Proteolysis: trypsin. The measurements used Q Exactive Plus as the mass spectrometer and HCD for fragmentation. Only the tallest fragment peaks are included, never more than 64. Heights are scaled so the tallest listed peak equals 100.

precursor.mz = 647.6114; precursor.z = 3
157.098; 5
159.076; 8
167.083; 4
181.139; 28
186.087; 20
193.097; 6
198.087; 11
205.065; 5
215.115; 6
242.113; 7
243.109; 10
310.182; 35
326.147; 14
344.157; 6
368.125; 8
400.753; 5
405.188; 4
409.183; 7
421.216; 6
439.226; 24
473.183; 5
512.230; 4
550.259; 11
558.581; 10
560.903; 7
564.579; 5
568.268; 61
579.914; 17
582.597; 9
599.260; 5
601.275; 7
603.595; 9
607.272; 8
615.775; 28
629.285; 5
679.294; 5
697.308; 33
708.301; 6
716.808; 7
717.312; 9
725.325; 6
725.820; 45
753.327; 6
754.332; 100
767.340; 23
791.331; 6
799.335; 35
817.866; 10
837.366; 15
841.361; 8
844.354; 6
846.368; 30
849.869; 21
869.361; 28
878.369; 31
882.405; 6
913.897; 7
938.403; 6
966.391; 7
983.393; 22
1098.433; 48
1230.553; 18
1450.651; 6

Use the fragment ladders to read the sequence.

Converting the precursor at m/z 647.6114 (3+) to neutral mass gives 1939.812 Da.

From the C-terminus, the y series, with water plus one proton (19.018) as its origin:
y1 181.139: +162.121 = R(+6.02)
y2 310.182: +129.043 = E
y3 439.226: +129.044 = E
y4 568.268: +129.042 = E
y5 697.308: +129.040 = E
y6 754.332: +57.024 = G
y7 869.361: +115.029 = D
y8 983.393: +114.032 = N
y9 1098.433: +115.040 = D
y10 1230.553: +132.120 = K(+4.03)
y12 1450.651: +220.098 = tentatively G + Y, order unknown
Delta (MH+ - last y): 490.17 = a gap of unknown composition

We read the b series from the N-terminus, starting from a proton (1.007):
b(n) 186.087: +185.080 = tentatively A + N, or G + Q, order unknown
b(n) 243.109: +57.022 = G
b(n) 344.157: +101.048 = T

b 344.157 plus y 1450.651 differs from the neutral mass plus two protons by 147.02 = M(+15.99)

Reading, N- to C-terminus: <gap 185.080>GTM(ox)<gap 220.098>K(+4)DNDGEEEER(+6) (unresolved stretches are given as masses).

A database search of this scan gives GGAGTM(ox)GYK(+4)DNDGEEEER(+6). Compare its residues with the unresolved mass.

- GGA: calculated 185.080, observed 185.080
- GY: calculated 220.085, observed 220.098
Calculated mass 1939.810 Da; observed 1939.812 Da.

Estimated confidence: 99%
Peak labels: y1 = 181.139 | y2 = 310.182 | y3 = 439.226 | y4 = 568.268 | y5 = 697.308 | y6 = 754.332 | y7 = 869.361 | y8 = 983.393 | y9 = 1098.433 | y10 = 1230.553 | y10^2 = 615.775 | y12 = 1450.651 | y12^2 = 725.820 | y13^2 = 799.335 | y14^2 = 849.869 | y15^2 = 878.369 | y16^2 = 913.897 | b3 = 186.087 | b4 = 243.109 | b5 = 344.157 | y3-H2O = 421.216 | y4-H2O = 550.259 | y5-H2O = 679.294 | y8-NH3 = 966.391 | y10-NH3^2 = 607.272 | y12-H2O^2 = 716.808 | y12-NH3^2 = 717.312 | y13-CH4SO^2 = 767.340 | y14-CH4SO^2 = 817.866 | y14-NH3^2 = 841.361 | b5-H2O = 326.147 | b6-H2O = 473.183 | a4 = 215.115 | internal GT = 159.076 | internal M(ox)G = 205.065 | internal M(ox)GY = 368.125